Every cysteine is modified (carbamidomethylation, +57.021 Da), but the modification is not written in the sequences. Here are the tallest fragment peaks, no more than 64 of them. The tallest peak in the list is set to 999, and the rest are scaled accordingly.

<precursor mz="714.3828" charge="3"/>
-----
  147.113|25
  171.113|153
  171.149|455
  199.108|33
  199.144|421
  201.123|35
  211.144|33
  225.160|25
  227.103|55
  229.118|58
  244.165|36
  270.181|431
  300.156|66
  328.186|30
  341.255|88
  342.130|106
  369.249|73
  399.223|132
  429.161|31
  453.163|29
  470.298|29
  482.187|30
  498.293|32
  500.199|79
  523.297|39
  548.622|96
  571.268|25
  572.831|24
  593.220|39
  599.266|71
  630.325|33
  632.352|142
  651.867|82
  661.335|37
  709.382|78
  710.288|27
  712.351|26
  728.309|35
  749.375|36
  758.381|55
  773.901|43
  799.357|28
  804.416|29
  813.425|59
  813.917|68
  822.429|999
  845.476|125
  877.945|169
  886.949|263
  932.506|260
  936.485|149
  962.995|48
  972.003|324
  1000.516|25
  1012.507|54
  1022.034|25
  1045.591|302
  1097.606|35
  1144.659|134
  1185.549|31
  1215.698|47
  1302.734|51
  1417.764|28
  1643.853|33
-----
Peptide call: VVAVEPEDSAVLSGRPPGPHK
P(correct): 99%
Modified residues: none
Elemental formula: C94H153N27O30
Calculated monoisotopic mass: 2140.1277 Da
Explained intensity: 88%
Observed mass: 2140.127 Da
Peak annotations: 147.113 -> y1, 171.113 -> VA internal, 171.149 -> a2, 199.108 -> EP-CO internal, 199.144 -> b2, 201.123 -> LS internal, 227.103 -> EP internal, 229.118 -> VE internal, 270.181 -> b3, 300.156 -> AVE internal, 341.255 -> a4, 342.130 -> PED internal, 369.249 -> b4, 399.223 -> VAVE internal, 429.161 -> PEDS internal, 470.298 -> a5, 498.293 -> b5, 500.199 -> PEDSA internal, 523.297 -> y10²⁺, 572.831 -> y11²⁺, 599.266 -> PEDSAV internal, 632.352 -> y6, 651.867 -> y13²⁺, 709.382 -> y14²⁺, 773.901 -> y15²⁺, 813.425 -> y16-H2O²⁺, 813.917 -> y16-NH3²⁺, 822.429 -> y16²⁺, 845.476 -> y8, 877.945 -> y17-H2O²⁺, 886.949 -> y17²⁺, 932.506 -> y9, 936.485 -> y18²⁺, 962.995 -> y19-H2O²⁺, 972.003 -> y19²⁺, 1045.591 -> y10, 1144.659 -> y11, 1215.698 -> y12, 1302.734 -> y13, 1417.764 -> y14, 1643.853 -> y16

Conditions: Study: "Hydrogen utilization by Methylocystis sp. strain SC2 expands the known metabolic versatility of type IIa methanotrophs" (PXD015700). The sample originates from Methylocystis hydrogenophila. Recorded for this sample: strain: SC2; material: cells. The digestion used trypsin. Which instrument? Q Exactive.